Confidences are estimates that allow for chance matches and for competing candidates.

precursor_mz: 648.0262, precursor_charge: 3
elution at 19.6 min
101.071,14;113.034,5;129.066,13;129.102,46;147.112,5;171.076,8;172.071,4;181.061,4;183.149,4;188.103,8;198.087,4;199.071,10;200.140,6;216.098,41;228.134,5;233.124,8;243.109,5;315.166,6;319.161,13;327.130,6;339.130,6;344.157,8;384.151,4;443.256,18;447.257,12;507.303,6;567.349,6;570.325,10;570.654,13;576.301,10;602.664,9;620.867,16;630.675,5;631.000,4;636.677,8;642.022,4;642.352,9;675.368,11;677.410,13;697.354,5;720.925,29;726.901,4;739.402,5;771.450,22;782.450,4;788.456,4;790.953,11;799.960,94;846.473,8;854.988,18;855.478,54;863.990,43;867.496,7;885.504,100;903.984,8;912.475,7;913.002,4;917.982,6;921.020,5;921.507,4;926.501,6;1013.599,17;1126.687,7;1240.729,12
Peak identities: 147.11 is y1 +K; 319.16 is y3 +GD; 447.26 is y4 +K; 576.30 is y5 +E; 675.37 is y6 +V; 788.46 is y7 +I; 885.50 is y8 +P; 443.26 is y8^2+; 1013.60 is y9 +K; 507.30 is y9^2+; 1126.69 is y10 +L; 1240.73 is y11 +N; 620.87 is y11^2+; 677.41 is y12^2+ +I; 720.93 is y13^2+ +S; 771.45 is y14^2+ +T; 799.96 is y15^2+ +G; 863.99 is y16^2+ +Q; 216.10 is b2 +TN; 344.16 is b3 +Q; 129.10 is y1-H2O; 867.50 is y8-H2O; 790.95 is y15-H2O^2+; 854.99 is y16-H2O^2+; 855.48 is y16-NH3^2+; 198.09 is b2-H2O; 199.07 is b2-NH3; 327.13 is b3-NH3; 384.15 is b4-NH3; 739.40 is b14-H2O^2+; 188.10 is a2; 642.02 is precursor-H2O^3+; 642.35 is precursor-NH3^3+; 200.14 is internal-IN-CO; 228.13 is internal-IN; 243.11 is internal-NQ; 315.17 is internal-SIN; 567.35 is internal-PIVEK; 101.07 is imm. Q
Top hit: TNQGTSINLKPIVEKGDK, probability 0.99
Mods: none
Calculated monoisotopic mass: 1941.0531 Da
Error: +1.9 ppm
Intensity explained: 81%
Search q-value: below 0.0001
Residues the ladder does not order: T1-N2, G16-D17

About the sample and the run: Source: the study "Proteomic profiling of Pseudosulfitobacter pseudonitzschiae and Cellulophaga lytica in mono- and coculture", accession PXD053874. The study covers Cellulophaga lytica and Pseudosulfitobacter pseudonitzschiae. Recorded for this sample: material: cells from agar colonies; medium: RMAR agar (1.2% agar). Digested with trypsin. Instrument: Orbitrap Exploris 480, HCD.